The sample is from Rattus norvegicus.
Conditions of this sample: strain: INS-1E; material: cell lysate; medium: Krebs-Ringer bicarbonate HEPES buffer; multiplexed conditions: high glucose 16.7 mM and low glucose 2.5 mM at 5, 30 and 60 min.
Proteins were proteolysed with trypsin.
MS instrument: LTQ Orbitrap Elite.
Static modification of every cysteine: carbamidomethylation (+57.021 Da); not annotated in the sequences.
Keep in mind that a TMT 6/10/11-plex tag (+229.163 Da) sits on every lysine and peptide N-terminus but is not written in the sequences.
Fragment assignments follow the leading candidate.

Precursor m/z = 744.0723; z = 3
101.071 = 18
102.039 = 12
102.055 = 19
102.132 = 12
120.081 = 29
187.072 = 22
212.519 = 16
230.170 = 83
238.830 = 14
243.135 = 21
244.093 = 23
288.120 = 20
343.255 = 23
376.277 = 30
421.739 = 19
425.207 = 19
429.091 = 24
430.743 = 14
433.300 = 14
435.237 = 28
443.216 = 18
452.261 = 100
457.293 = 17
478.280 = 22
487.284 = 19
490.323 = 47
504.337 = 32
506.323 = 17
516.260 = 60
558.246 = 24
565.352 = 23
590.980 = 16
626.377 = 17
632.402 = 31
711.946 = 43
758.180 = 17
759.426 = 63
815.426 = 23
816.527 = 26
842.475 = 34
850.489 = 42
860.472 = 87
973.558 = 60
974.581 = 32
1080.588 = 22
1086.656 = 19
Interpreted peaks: y4 516.260; b1 +I 343.255; b2 +F 490.323; b5 +PGD 759.426; b6 +T 860.472; b7 +I 973.558; y4-CH4SO 452.261; internal ETG 288.120; imm. E 102.055; imm. F 120.081; whole tag 230.170
Matches: {"IFPGDTILETGEVIPPM(+15.99)R": 0.90}
Calculated mass: 2229.1918 Da
Mass error: +1.5 ppm
Matched intensity: 43%
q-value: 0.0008
From protein: NADH dehydrogenase [ubiquinone] 1 beta subcomplex subunit 6 (Ndufb6, A6IIR1)
Species: Rattus norvegicus